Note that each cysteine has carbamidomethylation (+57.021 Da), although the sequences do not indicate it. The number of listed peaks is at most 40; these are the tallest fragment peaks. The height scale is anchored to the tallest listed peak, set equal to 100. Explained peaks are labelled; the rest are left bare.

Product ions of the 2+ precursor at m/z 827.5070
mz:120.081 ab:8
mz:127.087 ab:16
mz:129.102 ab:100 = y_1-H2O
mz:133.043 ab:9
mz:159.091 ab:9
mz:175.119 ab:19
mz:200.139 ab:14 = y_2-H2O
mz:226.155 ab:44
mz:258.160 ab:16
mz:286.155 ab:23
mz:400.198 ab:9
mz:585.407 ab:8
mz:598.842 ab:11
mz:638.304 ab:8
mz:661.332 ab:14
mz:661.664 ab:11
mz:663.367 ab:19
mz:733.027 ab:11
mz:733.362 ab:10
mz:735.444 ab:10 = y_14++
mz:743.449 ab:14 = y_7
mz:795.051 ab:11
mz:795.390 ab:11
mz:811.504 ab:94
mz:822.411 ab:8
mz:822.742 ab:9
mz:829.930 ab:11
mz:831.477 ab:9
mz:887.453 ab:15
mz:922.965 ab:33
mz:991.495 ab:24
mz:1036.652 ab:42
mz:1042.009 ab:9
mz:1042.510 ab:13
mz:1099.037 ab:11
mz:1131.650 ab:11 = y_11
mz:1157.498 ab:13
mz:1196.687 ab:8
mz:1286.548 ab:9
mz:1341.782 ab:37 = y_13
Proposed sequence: LAKPLSSLTPLIMAAK - 90%
PTMs: none
Share of listed intensity explained: 24%
Bonds covered: 4 of 15
Source protein: Serine/threonine-protein kinase PAK 2 (PAK2, Q13177)
Taxon: Homo sapiens
Measured neutral mass: 1652.999 Da
Stretches of unproven order: L1-A2, P4-L5, S6-T9, P10-K16

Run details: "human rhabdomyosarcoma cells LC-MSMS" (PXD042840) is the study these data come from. Sample: Homo sapiens. Conditions of this sample: strain: RD cell line; EV-A71 strain H; material: cells; medium: DMEM with 2% FBS; treatment: EV-A71 infection + vehicle (PBS); dose: MOI 0.01; time: 24 h. The proteins had been digested by trypsin. Run on Q Exactive HF, fragmented with HCD.